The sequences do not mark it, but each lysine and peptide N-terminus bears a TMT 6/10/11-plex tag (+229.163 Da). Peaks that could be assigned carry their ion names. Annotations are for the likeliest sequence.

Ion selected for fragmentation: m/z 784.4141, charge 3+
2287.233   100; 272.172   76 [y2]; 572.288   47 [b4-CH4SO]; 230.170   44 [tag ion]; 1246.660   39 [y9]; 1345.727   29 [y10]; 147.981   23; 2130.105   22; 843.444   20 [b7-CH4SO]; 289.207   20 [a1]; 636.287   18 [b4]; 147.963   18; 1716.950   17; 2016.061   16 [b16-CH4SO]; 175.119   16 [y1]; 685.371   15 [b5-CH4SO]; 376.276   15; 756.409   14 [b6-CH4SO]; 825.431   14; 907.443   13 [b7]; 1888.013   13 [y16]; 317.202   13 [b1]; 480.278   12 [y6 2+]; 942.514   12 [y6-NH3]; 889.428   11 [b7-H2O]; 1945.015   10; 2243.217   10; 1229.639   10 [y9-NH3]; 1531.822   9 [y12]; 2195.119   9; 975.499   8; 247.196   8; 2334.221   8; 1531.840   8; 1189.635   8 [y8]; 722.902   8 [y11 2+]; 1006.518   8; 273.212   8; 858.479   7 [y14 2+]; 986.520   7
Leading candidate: SM[+15.9949]GDIASVVGTENSKEPR [99%]
Modifications: oxidation on M2; Theoretical neutral mass: 2350.2204 Da; Bond coverage: 11 of 17; Precursor neutral mass: 2350.220 Da

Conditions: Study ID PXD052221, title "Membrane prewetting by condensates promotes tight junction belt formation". Species of origin: Canis lupus familiaris. Recorded for this sample: strain: MDCK-II. Proteolytic enzyme: trypsin. For these measurements the instrument was Orbitrap Fusion Lumos.